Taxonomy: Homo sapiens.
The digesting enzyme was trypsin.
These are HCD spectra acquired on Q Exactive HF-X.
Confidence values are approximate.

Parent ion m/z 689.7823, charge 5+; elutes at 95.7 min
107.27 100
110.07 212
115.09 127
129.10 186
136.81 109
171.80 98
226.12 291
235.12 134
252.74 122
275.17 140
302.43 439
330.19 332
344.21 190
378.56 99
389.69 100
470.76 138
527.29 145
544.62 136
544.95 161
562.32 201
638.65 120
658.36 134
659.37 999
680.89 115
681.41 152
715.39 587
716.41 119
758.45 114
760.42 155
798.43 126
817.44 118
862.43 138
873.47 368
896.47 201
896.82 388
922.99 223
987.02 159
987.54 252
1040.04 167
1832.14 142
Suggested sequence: KKTDELPQLVTLPHPN[Deamidated]LHGPEILDVPSTVQK
Match probability: 35%
Other candidates: n/a
Fragment ions: 110.07 is imm(H), 129.10 is b2++, 226.12 is internal PQ, 235.12 is internal PH, 275.17 is y2, 330.19 is y6++, 470.76 is b8++, 527.29 is b9++, 562.32 is y5, 659.37 is y6, 715.39 is b6, 758.45 is y7, 760.42 is y14++, 873.47 is y8, 896.47 is b24+++, 896.82 is b24+++ M+1, 922.99 is y17++, 1040.04 is y19++